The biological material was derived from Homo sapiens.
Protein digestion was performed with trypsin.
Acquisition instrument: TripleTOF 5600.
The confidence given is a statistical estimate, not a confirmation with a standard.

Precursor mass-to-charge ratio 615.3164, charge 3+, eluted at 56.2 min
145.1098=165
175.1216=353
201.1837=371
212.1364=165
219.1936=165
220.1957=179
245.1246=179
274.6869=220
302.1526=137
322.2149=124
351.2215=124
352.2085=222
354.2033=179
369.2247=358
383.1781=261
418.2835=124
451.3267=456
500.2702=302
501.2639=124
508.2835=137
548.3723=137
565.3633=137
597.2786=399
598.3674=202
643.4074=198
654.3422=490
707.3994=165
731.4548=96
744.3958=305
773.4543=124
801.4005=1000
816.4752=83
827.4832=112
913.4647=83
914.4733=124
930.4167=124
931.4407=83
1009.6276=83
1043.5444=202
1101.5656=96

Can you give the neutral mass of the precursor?
1842.927 Da; that is (m/z − 1.00728) times 3.

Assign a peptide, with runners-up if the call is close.
[iTRAQ8plex]-SDFFLEGPFMPPR (confidence 0.99)

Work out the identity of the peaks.
801.4005,b4
654.3422,b3
369.2247,y3
175.1216,y1
744.3958,y6
500.2702,y4
1043.5444,b6
302.1526,internal GPF

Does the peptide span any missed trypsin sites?
Zero.

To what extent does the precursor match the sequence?
The error is -0.4 ppm, given a calculated m/z of 615.3167.

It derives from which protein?
Eukaryotic translation initiation factor 4 gamma 2 (EIF4G2, P78344), residues 348 to 360.